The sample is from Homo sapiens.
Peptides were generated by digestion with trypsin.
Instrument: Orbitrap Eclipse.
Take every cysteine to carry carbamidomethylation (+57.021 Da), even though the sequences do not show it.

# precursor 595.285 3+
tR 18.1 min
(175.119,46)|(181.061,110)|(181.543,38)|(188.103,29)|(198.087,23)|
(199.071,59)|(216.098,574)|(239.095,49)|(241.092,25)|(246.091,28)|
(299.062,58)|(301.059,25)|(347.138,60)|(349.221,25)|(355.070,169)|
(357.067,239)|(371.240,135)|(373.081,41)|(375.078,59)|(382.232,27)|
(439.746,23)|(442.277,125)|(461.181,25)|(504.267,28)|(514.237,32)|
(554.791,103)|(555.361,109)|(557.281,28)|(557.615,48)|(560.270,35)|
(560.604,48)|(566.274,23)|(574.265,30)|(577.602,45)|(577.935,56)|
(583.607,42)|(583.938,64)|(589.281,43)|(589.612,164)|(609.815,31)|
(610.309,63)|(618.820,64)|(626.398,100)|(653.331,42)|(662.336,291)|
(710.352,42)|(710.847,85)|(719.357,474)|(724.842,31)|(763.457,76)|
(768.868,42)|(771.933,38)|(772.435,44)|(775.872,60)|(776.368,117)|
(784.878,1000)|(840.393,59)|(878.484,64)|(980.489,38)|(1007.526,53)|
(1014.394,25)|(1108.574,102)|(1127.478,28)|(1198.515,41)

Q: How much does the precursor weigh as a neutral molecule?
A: It is 1782.833 Da, since (m/z − 1.00728) × 3 gives that value.

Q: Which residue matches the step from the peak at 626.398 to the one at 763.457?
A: The peaks are 137.059 apart, matching histidine (H) with residue mass 137.059.

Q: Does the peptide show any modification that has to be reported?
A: The answer is no.

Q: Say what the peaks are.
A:
mz,ion
175.119,y1
371.240,y3
442.277,y4
555.361,y5
626.398,y6
763.457,y7
382.232,y7(2+)
878.484,y8
439.746,y8(2+)
1007.526,y9
504.267,y9(2+)
1108.574,y10
554.791,y10(2+)
618.820,y11(2+)
662.336,y12(2+)
719.357,y13(2+)
784.878,y14(2+)
566.274,y15(3+)
216.098,b2
347.138,b3
461.181,b4
609.815,y11-18(2+)
610.309,y11-17(2+)
653.331,y12-18(2+)
710.352,y13-18(2+)
710.847,y13-17(2+)
775.872,y14-18(2+)
776.368,y14-17(2+)
840.393,y15-17(2+)
198.087,b2-18
199.071,b2-17
188.103,a2
589.281,precursor-18(3+)
589.612,precursor-17(3+)
246.091,int. MN

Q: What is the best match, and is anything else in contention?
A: SQMNSQTEDHALAPVR 99%